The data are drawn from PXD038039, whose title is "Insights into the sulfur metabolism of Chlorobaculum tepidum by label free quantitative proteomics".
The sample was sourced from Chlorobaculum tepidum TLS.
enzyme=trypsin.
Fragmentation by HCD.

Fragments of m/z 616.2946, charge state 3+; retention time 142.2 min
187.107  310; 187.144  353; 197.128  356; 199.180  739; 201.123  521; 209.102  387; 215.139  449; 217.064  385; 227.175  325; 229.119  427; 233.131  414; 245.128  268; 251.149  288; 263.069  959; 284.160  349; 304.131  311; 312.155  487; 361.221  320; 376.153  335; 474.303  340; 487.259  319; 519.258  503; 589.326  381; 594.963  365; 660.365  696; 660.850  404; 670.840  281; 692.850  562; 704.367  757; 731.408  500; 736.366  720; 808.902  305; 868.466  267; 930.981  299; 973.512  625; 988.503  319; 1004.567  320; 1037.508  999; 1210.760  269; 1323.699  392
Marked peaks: b2+ = 263.069 | b3-CH4SO+ = 312.155 | b3+ = 376.153 | y8-CH4SO++ = 487.259 | y8++ = 519.258 | p-CH4SO+++ = 594.963 | y11-CH4SO++ = 660.850 | y11++ = 692.850 | y12-CH4SO++ = 704.367 | y12++ = 736.366 | y8-CH4SO+ = 973.512 | y8+ = 1037.508
ID: M(ox)DLSSFLPFRDEM(ox)VK, probability 90%
Modified residues: oxidation on M1 and oxidation on M13
Monoisotopic mass: 1845.8641 Da
Error: -1.2 ppm
Bond coverage: 4 of 14
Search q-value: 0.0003
Protein match: Uncharacterized protein (CT1184, Q8KD70)
Protein positions: 1-15
Observed mass: 1845.862 Da